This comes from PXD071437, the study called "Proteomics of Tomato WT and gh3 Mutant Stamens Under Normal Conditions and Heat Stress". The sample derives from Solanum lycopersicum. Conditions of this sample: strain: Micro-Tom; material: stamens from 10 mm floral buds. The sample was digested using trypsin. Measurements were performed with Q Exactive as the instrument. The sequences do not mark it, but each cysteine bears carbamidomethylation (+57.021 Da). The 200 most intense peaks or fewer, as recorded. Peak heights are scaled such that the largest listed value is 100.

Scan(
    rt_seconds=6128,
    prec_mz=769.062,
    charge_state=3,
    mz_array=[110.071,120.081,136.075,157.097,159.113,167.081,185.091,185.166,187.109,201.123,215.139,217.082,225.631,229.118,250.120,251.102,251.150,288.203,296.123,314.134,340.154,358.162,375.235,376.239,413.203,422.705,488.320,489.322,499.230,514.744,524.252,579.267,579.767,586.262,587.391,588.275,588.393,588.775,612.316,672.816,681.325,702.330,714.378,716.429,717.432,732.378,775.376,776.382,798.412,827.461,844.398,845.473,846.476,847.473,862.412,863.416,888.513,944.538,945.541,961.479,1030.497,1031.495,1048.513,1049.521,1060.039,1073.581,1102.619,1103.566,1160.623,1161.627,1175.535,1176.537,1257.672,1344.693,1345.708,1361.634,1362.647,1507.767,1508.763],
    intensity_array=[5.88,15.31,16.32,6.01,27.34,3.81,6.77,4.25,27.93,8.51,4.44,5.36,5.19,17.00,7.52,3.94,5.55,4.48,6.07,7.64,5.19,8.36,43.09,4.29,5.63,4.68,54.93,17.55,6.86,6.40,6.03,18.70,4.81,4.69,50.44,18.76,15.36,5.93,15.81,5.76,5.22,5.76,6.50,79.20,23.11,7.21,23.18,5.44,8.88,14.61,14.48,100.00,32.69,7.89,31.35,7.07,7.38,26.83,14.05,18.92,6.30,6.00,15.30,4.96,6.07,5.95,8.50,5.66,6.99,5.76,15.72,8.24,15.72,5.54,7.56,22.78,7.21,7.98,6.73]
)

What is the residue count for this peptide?
20 residues long.

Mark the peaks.
y2 +RL	288.20
y3 +S	375.24
y4 +I	488.32
y5 +V	587.39
y6 +E	716.43
y7 +E	845.47
y8 +V	944.54
y9 +E	1073.58
y10 +S	1160.62
y11 +P	1257.67
y12 +S	1344.69
y13 +Y	1507.77
y18^2	1060.04
y19^2 +S	1103.57
b2 +VS	187.11
b7	798.41
b8 +Y	961.48
b9 +S	1048.51
b12 +PSE	1361.63
b12^2	681.33
y7-18	827.46
b9-18	1030.50
a2	159.11
int. SP-28	157.10
int. SP-18	167.08
int. SP	185.09
int. IS	201.12
int. SE	217.08
int. EV	229.12
int. YS	251.10
int. HL	251.15
int. PSE-18	296.12
int. PSE	314.13
int. EVE	358.16
int. PSEV	413.20
int. PTYH	499.23
int. PTYHL	612.32
int. PTYHLY	775.38
imm H	110.07
imm Y	136.08
y3 isotope	376.24
y4 isotope	489.32
y5 isotope	588.39
y6 isotope	717.43
int. PTYHLY isotope	776.38
y7 isotope	846.48
y7 2nd isotope	847.47
y8 isotope	945.54
b9-18 isotope	1031.50
b9 isotope	1049.52
y10 isotope	1161.63
y12 isotope	1345.71
b12 isotope	1362.65
y13 isotope	1508.76

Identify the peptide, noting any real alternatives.
VSPTYHLYSPSEVEEVISRL (prob. 0.99)

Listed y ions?
y2, y3, y4, y5, y6, y7, y8, y9, y10, y11, y12, y13, y18 and y19.

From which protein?
Proteasome subunit alpha type (LOC101247093, A0A3Q7F2F3), residues 218 to 237.

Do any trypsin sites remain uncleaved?
Missed cleavage count: 1; located after R19.